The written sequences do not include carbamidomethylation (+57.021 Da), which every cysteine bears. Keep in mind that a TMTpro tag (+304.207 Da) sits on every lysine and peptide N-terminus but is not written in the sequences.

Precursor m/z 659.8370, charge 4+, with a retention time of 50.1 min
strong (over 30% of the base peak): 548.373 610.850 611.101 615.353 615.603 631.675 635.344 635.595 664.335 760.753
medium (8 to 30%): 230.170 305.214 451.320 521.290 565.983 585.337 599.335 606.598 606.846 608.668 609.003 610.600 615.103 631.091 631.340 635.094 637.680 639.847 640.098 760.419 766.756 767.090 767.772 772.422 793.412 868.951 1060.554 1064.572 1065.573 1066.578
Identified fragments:
cleaved tag	305.21
y(1)	451.32
b(2)	521.29
y(2)	548.37
b(5)^2	585.34
parent-H3PO4^4	635.34
parent-H3PO4^4+i	635.60
Best match: TDSEKPFRGS(ph)QS(ph)PK (75%); or TDS(ph)EKPFRGSQS(ph)PK (10%)
Localization is not certain.
Protein: Thyroid hormone receptor-associated protein 3 (Thrap3, Q569Z6); Position in protein: 394-407; Organism: Mus musculus; Observed mass: 2635.319 Da

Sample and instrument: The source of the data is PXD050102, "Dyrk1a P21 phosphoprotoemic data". Organism(s): Mus musculus. Conditions of this sample: material: whole brain; time: postnatal day 21; extract: phosphopeptide immunoaffinity enrichment. The digest was prepared with trypsin. Instrument: Orbitrap Fusion; fragmentation: HCD.